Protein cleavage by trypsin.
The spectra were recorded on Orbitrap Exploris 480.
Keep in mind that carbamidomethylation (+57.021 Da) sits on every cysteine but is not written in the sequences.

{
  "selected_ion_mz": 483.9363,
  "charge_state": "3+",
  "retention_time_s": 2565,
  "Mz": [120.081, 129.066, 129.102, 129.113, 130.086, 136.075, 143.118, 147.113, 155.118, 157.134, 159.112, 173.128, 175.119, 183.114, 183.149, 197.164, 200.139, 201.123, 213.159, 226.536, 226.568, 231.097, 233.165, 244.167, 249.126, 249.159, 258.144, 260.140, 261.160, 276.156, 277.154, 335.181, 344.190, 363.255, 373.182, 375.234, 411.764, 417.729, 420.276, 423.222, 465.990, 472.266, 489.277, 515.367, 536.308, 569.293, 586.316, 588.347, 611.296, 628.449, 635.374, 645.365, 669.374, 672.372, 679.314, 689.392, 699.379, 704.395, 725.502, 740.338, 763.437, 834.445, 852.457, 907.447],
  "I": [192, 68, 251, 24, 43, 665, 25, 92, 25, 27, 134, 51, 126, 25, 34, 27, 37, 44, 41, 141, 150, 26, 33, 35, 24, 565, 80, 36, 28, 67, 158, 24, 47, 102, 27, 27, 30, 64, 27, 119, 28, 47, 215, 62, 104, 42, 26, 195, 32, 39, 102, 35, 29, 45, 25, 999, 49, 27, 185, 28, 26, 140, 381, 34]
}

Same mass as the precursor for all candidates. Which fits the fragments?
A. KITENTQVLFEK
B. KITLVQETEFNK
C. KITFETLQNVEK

Option: A; peptide: KITENTQVLFEK. Series b and y, matched ions: 8 for A, 2 for B and 2 for C.

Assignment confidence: confident
Fragment ions:
immonium F 120.081
y1-H2O 129.102
y1-NH3 130.086
y1 147.113
y2-H2O 258.144
y4-NH3 2+ 260.140
y2 276.156
b6-H2O 2+ 335.181
b6 2+ 344.190
y3 423.222
y4 536.308
b5-NH3 569.293
b5 586.316
y5 635.374
y6 763.437